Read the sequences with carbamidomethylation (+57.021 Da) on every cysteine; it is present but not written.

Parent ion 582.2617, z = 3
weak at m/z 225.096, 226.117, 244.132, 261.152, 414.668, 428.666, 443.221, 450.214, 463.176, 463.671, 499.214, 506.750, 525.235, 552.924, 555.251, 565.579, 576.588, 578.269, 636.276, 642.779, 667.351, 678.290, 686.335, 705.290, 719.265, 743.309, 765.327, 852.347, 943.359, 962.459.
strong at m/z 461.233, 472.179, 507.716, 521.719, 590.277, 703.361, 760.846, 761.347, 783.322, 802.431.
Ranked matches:
1. SHGKDEECVLEAENK [99%]
Calculated monoisotopic mass: 1743.7734 Da; Intensity explained: 80%; Protein match: B-cell receptor-associated protein 29 (BCAP29, Q9UHQ4); Residues whose order the peaks leave open: S1-H2, G3-D5, N14-K15
Peak annotations:
b2: 225.10
y2-NH3: 244.13
y2: 261.15
y4-H2O: 443.22
y4: 461.23
b8-H2O^2: 463.18
b8-NH3^2: 463.67
b8^2: 472.18
b9^2: 521.72
b5: 525.24
p-NH3^3: 576.59
b10^2: 578.27
y5: 590.28
b6-H2O: 636.28
b11^2: 642.78
b12^2: 678.29
y6-NH3: 686.34
y6: 703.36
y13^2: 760.85
y13^2+i: 761.35
b7-H2O: 765.33
b7: 783.32
y7: 802.43
b8: 943.36
y8: 962.46

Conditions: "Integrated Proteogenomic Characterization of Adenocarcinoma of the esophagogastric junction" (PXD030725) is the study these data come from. Species of origin: Homo sapiens. Conditions of this sample: material: esophagogastric junction tissue. Peptides were produced with trypsin as the protease. Mass spectrometer used: autoflex.